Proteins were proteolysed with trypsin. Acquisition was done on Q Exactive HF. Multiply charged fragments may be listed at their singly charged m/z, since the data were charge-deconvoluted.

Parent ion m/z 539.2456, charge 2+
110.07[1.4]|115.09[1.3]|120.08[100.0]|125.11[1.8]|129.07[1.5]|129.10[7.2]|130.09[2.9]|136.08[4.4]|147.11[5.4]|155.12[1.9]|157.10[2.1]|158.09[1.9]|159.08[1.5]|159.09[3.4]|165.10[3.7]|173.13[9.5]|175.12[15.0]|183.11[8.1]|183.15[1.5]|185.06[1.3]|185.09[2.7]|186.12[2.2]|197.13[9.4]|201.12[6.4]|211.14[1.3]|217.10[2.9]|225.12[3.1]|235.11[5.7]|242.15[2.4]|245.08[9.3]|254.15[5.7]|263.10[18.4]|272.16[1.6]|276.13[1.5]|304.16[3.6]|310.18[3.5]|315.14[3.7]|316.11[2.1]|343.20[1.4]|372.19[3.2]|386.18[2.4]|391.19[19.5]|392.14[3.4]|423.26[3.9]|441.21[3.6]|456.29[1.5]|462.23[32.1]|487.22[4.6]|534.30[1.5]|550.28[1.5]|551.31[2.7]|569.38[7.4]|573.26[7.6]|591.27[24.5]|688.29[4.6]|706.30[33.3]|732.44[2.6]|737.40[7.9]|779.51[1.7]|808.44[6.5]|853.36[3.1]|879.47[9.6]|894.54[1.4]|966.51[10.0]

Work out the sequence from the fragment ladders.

Precursor m/z = 539.2456, charge = 2+, neutral mass = 1076.477 Da.

y series, reading in from the C-terminus, initial value water plus a proton (19.018):
y1 175.12: +156.10 = R
y2 304.16: +129.04 = E
y3 391.19: +87.03 = S
y4 462.23: +71.04 = A
y5 591.27: +129.04 = E
y6 706.30: +115.03 = D
y7 853.36: +147.06 = F
Interval from the last y ion to the full peptide (MH+): 224.12 = an unresolved gap

Series: b; read from: N-terminus; start: a proton (1.007):
b 225.12: +224.11 = an unresolved gap
b 372.19: +147.07 = F
b 487.22: +115.03 = D

That gives [224.11 Da]FDEASER; these steps do not settle the rest.

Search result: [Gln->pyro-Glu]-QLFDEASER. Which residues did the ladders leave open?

224.11: [Gln->pyro-Glu]-QL, 224.116 by calculation
Peptide mass: 1076.477 Da (calculated).

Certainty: 99%
Explained peaks:
175.12,y1
304.16,y2
391.19,y3
462.23,y4
591.27,y5
706.30,y6
853.36,y7
225.12,b2
372.19,b3
487.22,b4
158.09,y1-NH3
573.26,y5-H2O
688.29,y6-H2O
197.13,a2
159.08,int. AS
235.11,int. FD-CO
245.08,int. DE
263.10,int. FD
316.11,int. DEA
392.14,int. FDE
120.08,imm(F)